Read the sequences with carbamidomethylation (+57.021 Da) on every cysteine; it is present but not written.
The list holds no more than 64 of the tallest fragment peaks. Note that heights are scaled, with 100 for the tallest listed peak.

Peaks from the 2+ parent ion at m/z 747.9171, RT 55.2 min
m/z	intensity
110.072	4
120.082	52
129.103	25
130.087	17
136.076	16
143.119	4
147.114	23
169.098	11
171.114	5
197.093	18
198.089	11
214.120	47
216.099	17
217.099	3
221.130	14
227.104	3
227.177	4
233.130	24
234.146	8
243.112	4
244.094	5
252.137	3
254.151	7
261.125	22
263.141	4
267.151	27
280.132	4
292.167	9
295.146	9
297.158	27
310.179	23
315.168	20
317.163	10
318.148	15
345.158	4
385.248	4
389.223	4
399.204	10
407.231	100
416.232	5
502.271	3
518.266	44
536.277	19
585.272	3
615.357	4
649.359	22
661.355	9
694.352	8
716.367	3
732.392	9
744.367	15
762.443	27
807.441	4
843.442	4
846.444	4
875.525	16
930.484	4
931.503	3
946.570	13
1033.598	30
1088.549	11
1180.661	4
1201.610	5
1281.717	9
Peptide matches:
- VNTFSALLLEPYK, 0.99
Molecular formula: C71H111N15O20
Error: +4.5 ppm
Cleavages seen: 11 of 12
Order taken from the database: V1-N2
Annotated peaks: Imm-F (120.082) | y1-H2O+ (129.103) | y1-NH3+ (130.087) | Imm-Y (136.076) | y1+ (147.114) | b2-NH3+ (197.093) | internal NT-H2O (198.089) | b2+ (214.120) | internal NT (216.099) | internal EP (227.104) | internal LL (227.177) | internal PY-CO (233.130) | internal PY (261.125) | y2-H2O+ (292.167) | b3-H2O+ (297.158) | y2+ (310.179) | b3+ (315.168) | internal SALL (385.248) | y3-H2O+ (389.223) | y3+ (407.231) | y4-H2O+ (518.266) | y4+ (536.277) | y5+ (649.359) | b7-NH3+ (716.367) | y6+ (762.443) | y7+ (875.525) | y8+ (946.570) | y9+ (1033.598) | y10+ (1180.661) | y11+ (1281.717)

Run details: The material is from Homo sapiens. Digest: trypsin. Fragmentation method: HCD.